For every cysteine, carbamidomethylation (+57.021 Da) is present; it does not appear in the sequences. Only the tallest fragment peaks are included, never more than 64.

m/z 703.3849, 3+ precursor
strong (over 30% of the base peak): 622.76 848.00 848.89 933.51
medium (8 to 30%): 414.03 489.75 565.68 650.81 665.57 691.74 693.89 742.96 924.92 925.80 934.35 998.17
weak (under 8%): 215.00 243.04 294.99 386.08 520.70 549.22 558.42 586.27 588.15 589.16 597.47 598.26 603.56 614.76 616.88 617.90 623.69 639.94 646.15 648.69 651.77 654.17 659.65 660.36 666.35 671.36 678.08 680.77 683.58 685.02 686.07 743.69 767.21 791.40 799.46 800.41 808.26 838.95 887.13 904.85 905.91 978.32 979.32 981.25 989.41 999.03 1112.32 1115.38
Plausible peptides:
1. LEGNPIALGKHPNSFICLK, 99%
Monoisotopic mass: 2107.1248 Da
Intensity explained: 56%
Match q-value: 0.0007
Protein: Mimecan (Ogn, Q62000)
Residues: 272-290
Species: Mus musculus
Ion assignments: 767.21 y6; 978.32 y8; 1115.38 y9; 650.81 y11^2; 742.96 y13^2; 799.46 y14^2; 848.00 y15^2; 904.85 y16^2; 933.51 y17^2; 998.17 y18^2; 665.57 y18^3; 414.03 b4; 808.26 b8; 671.36 b13^2; 215.00 a2; 489.75 y8^2 or y13-H2O^3; 565.68 b11^2 or y15^3; 622.76 y17^3 or y10^2; 979.32 y8 iso1

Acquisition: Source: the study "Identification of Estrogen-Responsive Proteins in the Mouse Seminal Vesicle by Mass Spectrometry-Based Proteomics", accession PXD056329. Sample source (organism): Mus musculus. Sample conditions: strain: CD-1; material: seminal vesicle; health: orchidectomized; treatment: vehicle (corn oil); time: 5 days daily injection, 24 h after last dose. Proteolysis: trypsin. Acquired on LTQ Orbitrap Velos. Expect fragment mass errors of up to 0.5 m/z.